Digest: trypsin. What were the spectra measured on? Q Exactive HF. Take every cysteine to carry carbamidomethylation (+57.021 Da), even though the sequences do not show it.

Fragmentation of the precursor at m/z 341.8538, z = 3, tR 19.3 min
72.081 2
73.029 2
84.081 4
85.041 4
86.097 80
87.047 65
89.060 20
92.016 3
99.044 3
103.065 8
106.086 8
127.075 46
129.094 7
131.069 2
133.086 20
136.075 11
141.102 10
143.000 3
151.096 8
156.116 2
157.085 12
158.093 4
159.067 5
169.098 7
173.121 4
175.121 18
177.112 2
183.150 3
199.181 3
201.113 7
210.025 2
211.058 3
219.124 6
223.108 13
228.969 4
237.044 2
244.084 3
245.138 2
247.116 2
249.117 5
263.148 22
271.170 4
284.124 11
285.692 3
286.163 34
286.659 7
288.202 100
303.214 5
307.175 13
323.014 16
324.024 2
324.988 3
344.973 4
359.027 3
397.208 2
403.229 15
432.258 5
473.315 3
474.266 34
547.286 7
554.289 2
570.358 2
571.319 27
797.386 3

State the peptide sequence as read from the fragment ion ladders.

The neutral mass is 1022.540 Da for the 3+ precursor at m/z 341.8538.

y ladder, read from the C-terminal end, beginning with water plus a proton (19.018):
y1 175.121: +156.103 = R
y2 303.214: +128.093 = K
y3 432.258: +129.044 = E
y4 547.286: +115.028 = D
y6 797.386: +250.100 = maybe S + Y; order not shown
MH+ - last y ion: 226.16 = perhaps L/I + L/I

Combined: [226.16 Da][250.100 Da]DEKR. These steps give only the mass of each gap.

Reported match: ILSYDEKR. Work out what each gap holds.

The gap of 226.16 is IL, calculated 226.168.
The gap of 250.100 is SY, calculated 250.095.
Peptide mass: 1022.540 Da (calculated).

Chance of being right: 95%
Fragment annotation:
m/z 175.121: y1
m/z 303.214: y2
m/z 432.258: y3
m/z 547.286: y4
m/z 797.386: y6
m/z 158.093: y1-17
m/z 199.181: a2
m/z 84.081: imm. K-17
m/z 86.097: imm. L/I
m/z 136.075: imm. Y